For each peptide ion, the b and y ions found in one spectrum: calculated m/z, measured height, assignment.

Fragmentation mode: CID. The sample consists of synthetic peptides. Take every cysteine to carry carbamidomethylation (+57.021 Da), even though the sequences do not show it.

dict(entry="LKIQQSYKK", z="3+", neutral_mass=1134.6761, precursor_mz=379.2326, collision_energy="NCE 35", productMz=[447.756,511.803,242.186,438.271,525.303,495.293,653.362,391.214,147.113,327.184,483.329,355.270,431.245,263.155,275.208,306.197,219.639,781.420], i=[100,35,16,10,9,6,6,5,4,4,4,3,3,2,2,2,1,1], label=["y(7)++","y(8)++","b(2)","y(3)","y(4)","b(8)++","y(5)","y(6)++","y(1)","y(5)++","b(4)","b(3)","b(7)++","y(4)++","y(2)","b(5)++","y(3)++","y(6)"])

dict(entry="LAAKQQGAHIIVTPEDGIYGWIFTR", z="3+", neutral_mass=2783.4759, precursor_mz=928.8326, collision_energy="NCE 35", productMz=[1453.711,615.870,727.359,942.483,666.393,779.420,566.335,1554.759,1112.589,509.793,1003.539,453.251,836.954,777.883,865.465,1331.779,1230.732,1181.631,1653.827,536.319,722.398,1227.616,905.495,1125.089,423.235,768.436,1018.579,1305.689,1766.911,512.319,883.959,1131.663,1032.050,1055.567,1201.119,1356.658,640.378,827.417,1009.031,1073.060,1300.685,384.261,697.399,922.007,1137.089,1255.166,556.798,614.311,678.833,1265.166,1557.875], i=[100,68,64,54,51,48,46,41,35,32,32,29,26,25,23,23,19,17,17,14,14,14,12,12,10,10,10,10,10,9,9,9,7,7,7,7,6,6,4,4,4,3,3,3,3,3,1,1,1,1,1], label=["y(12)","b(12)++","y(12)++","y(7)","b(13)++","y(6)","b(11)++","y(13)","y(9)","b(10)++","b(19)++","b(9)++","b(16)++","y(13)++","b(17)++","b(13)","b(12)","b(22)++","y(14)","y(4)","y(5)","y(10)","b(9)","b(21)++","y(3)","b(8)","b(10)","b(24)++","y(15)","b(5)","y(15)++","b(11)","b(20)++","y(8)","y(21)++","y(11)","b(6)","y(14)++","y(17)++","y(19)++","y(23)++","b(4)","b(7)","b(18)++","y(20)++","b(23)++","y(9)++","y(10)++","y(11)++","y(22)++","b(15)"])

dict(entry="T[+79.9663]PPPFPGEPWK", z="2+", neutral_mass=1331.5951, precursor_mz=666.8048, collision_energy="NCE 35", productMz=[527.771,713.362,620.248,957.483,1054.536,576.298,430.245,479.245,903.365,279.074,1186.497,616.309,430.719,559.287,376.127,774.322,473.180,717.301,860.430,333.192,357.184], i=[100,91,68,58,39,37,29,22,16,10,10,9,6,6,4,4,2,2,2,1,1], label=["y(9)++","y(6)","b(5)","y(8)","y(9)","y(10)++","y(3)","y(8)++","b(8)","b(2)","b(10)","y(5)","y(7)++","y(4)","b(3)","b(7)","b(4)","b(6)","y(7)","y(2)","y(6)++"])

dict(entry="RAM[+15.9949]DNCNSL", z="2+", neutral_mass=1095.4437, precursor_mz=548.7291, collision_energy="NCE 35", productMz=[483.182,878.324,219.134,764.281,965.356,375.181,490.208,604.251,333.177,439.666,493.208,722.277,869.313], i=[100,18,10,10,7,6,4,4,3,3,3,3,1], label=["b(8)++","b(7)","y(2)","b(6)","b(8)","b(3)","b(4)","b(5)","y(3)","b(7)++","y(4)","y(6)","y(7)"])

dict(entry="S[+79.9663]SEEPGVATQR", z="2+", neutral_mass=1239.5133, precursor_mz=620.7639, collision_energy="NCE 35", productMz=[728.405,475.262,513.123,766.266,857.448,404.225,384.080,837.303,429.227,255.038,303.178,493.749,364.706,537.265,574.331,631.352,667.197,938.350,1066.409], i=[100,41,33,23,14,13,8,7,5,4,3,3,2,1,1,1,1,1,1], label=["y(7)","y(4)","b(4)","b(7)","y(8)","y(3)","b(3)","b(8)","y(8)++","b(2)","y(2)","y(9)++","y(7)++","y(10)++","y(5)","y(6)","b(6)","b(9)","b(10)"])

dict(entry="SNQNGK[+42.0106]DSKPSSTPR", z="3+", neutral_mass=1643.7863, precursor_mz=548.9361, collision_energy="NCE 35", productMz=[658.334,430.235,722.363,601.312,786.338,487.749,202.082,859.463,644.336,444.184,330.141,572.801,322.672,501.205,636.794,671.311,386.719,393.672,460.251,779.384], i=[100,78,78,62,21,19,11,11,10,7,6,5,4,4,3,3,1,1,1,1], label=["y(12)++","y(8)++","y(13)++","y(11)++","b(7)","y(9)++","b(2)","y(8)","y(6)","b(4)","b(3)","y(10)++","y(6)++","b(5)","b(12)++","b(6)","y(7)++","b(7)++","y(4)","y(14)++"])

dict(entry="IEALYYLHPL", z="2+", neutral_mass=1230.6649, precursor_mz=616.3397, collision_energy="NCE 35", productMz=[805.424,989.545,590.318,642.361,314.171,243.134,427.255,1003.525,479.298,918.508,866.466,366.214,753.382,550.792,559.798,229.155,502.266,1118.588,403.216,459.758,495.276], i=[100,77,58,55,39,32,27,26,25,25,23,21,17,16,14,12,5,5,3,3,3], label=["y(6)","y(8)","b(5)","y(5)","b(3)","b(2)","b(4)","b(8)","y(4)","y(7)","b(7)","y(3)","b(6)","b(9)++","y(9)++","y(2)","b(8)++","y(9)","y(6)++","y(7)++","y(8)++"])

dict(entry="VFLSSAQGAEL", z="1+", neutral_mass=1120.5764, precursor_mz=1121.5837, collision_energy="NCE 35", productMz=[990.489,861.446,733.388,790.409,517.262,762.363,875.447,675.331,588.299,605.329,447.260,1022.515], i=[100,65,43,26,19,17,13,10,7,7,1,1], label=["b(10)","b(9)","b(7)","b(8)","y(5)","y(8)","y(9)","y(7)","y(6)","b(6)","b(4)","y(10)"])

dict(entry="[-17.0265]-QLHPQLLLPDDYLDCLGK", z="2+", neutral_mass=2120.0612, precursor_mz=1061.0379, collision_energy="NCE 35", productMz=[1195.530,926.546,813.462,1308.614,700.378,868.423,1421.698,983.450,1759.894,587.294,880.450,362.182,477.249,1253.652,1644.827,948.980,1138.625,1534.782,592.276,1529.800,705.360,1098.477,1416.716,1917.942,459.235,1804.857,1974.963,549.742], i=[100,69,54,37,28,20,19,16,16,15,14,12,12,12,10,8,8,7,5,4,3,3,3,3,2,2,2,1], label=["y(10)","b(8)","b(7)","y(11)","b(6)","y(7)","y(12)","y(8)","y(15)","b(5)","y(15)++","b(3)","y(4)","b(11)","b(14)","y(16)++","b(10)","y(13)","y(5)","b(13)","y(6)","y(9)","b(12)","b(16)","b(4)","b(15)","b(17)","y(9)++"])

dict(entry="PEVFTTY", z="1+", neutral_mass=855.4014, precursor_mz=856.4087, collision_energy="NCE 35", productMz=[675.335,473.239,326.171,574.287,630.313,531.245,283.129,384.177], i=[100,69,65,63,23,20,11,5], label=["b(6)","b(4)","b(3)","b(5)","y(5)","y(4)","y(2)","y(3)"])

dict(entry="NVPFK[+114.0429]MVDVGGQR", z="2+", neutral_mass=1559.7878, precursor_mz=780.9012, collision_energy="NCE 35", productMz=[674.346,516.289,723.880,1347.684,417.220,631.316,861.425,730.384,930.487,1045.514,1144.582,552.285,1103.563], i=[100,6,5,5,4,4,4,2,2,2,2,1,1], label=["y(11)++","y(5)","y(12)++","y(11)","y(4)","y(6)","y(8)","y(7)","b(7)","b(8)","b(9)","y(9)++","y(9)"])

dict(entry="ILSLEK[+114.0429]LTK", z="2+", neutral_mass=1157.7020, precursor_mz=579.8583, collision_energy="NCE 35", productMz=[932.541,466.774,523.316,732.425,227.175,1012.604,603.382,845.509,911.556,314.207,248.160,361.245,798.472,1045.625,427.292,556.334,399.740], i=[100,31,27,21,19,14,12,12,10,9,7,5,5,3,2,2,1], label=["y(7)","y(7)++","y(8)++","y(5)","b(2)","b(8)","y(4)","y(6)","b(7)","b(3)","y(2)","y(3)","b(6)","y(8)","b(4)","b(5)","b(6)++"])

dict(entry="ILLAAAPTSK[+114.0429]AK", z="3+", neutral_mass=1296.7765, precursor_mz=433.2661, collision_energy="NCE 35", productMz=[536.311,227.175,373.214,479.769,340.259,592.854,408.732,411.297,553.371,482.334,745.420,547.320,444.251,460.288,576.343,648.367,147.113,230.648,540.824,751.471], i=[100,48,38,18,13,11,10,8,8,6,6,5,2,2,2,2,1,1,1,1], label=["y(10)++","b(2)","y(6)++","y(9)++","b(3)","y(11)++","y(7)++","b(4)","b(6)","b(5)","y(6)","y(4)","y(8)++","y(3)","b(11)++","y(5)","y(1)","y(3)++","b(10)++","b(8)"])